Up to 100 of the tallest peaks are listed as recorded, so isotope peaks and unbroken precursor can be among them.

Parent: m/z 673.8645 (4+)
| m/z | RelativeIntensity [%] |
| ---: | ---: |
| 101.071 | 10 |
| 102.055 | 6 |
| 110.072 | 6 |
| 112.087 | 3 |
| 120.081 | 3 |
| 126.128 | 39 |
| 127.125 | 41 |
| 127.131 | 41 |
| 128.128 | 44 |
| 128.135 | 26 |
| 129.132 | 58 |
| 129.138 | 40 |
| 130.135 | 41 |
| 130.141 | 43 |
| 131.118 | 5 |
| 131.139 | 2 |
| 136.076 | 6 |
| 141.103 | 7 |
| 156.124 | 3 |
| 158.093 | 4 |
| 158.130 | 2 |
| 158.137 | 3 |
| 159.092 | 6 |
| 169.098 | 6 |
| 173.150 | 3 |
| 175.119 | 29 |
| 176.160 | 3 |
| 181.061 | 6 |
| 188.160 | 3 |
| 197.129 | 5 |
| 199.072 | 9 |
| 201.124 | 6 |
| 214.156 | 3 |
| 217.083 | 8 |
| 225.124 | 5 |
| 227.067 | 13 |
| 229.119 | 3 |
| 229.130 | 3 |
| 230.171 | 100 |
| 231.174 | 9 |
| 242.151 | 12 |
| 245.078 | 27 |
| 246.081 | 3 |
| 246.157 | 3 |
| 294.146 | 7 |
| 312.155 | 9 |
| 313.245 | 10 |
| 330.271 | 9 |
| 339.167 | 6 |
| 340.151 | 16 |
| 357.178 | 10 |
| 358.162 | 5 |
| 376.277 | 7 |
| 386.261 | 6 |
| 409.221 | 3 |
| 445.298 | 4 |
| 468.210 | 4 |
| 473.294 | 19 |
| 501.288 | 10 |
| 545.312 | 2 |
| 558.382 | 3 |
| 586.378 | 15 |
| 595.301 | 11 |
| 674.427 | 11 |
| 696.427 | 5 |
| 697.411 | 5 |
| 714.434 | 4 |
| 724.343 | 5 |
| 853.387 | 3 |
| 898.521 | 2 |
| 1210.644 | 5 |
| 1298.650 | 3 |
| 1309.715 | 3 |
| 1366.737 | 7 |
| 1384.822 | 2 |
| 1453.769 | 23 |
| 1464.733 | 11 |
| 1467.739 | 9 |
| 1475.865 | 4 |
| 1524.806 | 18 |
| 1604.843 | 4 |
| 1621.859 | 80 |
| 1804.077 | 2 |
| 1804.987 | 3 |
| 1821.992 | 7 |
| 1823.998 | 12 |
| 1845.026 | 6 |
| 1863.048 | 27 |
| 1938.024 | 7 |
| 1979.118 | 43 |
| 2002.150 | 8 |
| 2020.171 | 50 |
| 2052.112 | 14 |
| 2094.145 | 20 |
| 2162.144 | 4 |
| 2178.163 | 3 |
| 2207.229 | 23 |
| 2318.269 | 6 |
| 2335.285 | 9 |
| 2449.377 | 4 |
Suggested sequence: EDLQLDK[TMT6plex]PASGVK[TMT6plex]EEWYAR (secure)
Mods: a TMT 6/10/11-plex tag on K7 and a TMT 6/10/11-plex tag on K13
Elemental formula: C115[13C]8H192N28[15N]2O37
Error: +0.6 ppm
Matched intensity: 75%
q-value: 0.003
Protein match: General transcription factor II-I (GTF2I, P78347)
Location: 444-462
Organism: Homo sapiens
Order not fixed by the main ion series: E1-D2
Assignments: 101.071 = Q immonium, 102.055 = a1, 112.087 = R-NH3 immonium, 126.128 = reporter ion, 127.125 = reporter ion, 127.131 = reporter ion, 128.128 = reporter ion, 128.135 = reporter ion, 129.132 = reporter ion, 129.138 = reporter ion, 130.135 = reporter ion, 130.141 = reporter ion, 131.139 = reporter ion, 136.076 = Y immonium, 141.103 = int. PA-CO, 158.093 = y1-NH3, 159.092 = W immonium, 169.098 = int. PA, 175.119 = y1, 201.124 = int. DL-CO, 214.156 = int. LQ-CO, 217.083 = a2, 227.067 = b2-H2O, 229.119 = int. DL, 229.130 = y2-NH3, 230.171 = intact tag, 231.174 = intact tag M+1, 242.151 = int. LQ, 245.078 = b2, 246.081 = b2 M+1, 246.157 = y2, 340.151 = b3-H2O, 357.178 = int. DLQ, 358.162 = b3, 409.221 = y3, 445.298 = int. DK[TMT6plex]-CO, 468.210 = b4-H2O, 473.294 = int. DK[TMT6plex], 586.378 = int. LDK[TMT6plex], 595.301 = y4, 714.434 = int. QLDK[TMT6plex], 724.343 = y5, 853.387 = y6, 1210.644 = y7, 1309.715 = y8, 1366.737 = y9, 1453.769 = y10, 1524.806 = y11, 1604.843 = y12-NH3, 1621.859 = y12, 1979.118 = y13, 2094.145 = y14, 2207.229 = y15, 2318.269 = y16-NH3, 2335.285 = y16

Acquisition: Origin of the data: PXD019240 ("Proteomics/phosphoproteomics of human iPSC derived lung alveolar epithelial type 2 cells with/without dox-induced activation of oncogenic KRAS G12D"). The sample was sourced from Homo sapiens. Conditions of this sample: strain: iPSC line with NKX2-1 GFP and SFTPC tdTomato reporters; material: iPSC-derived alveolar epithelial type 2 cells; genotype: doxycycline-inducible KRAS G12D in AAVS1; extract: whole proteome; tmt mix: doxycycline vs vehicle. Peptides were produced with trypsin as the protease. For these measurements the instrument was Q Exactive HF-X. These are deconvoluted peaks, so an ion of higher charge, the precursor included, can appear at its 1+ m/z.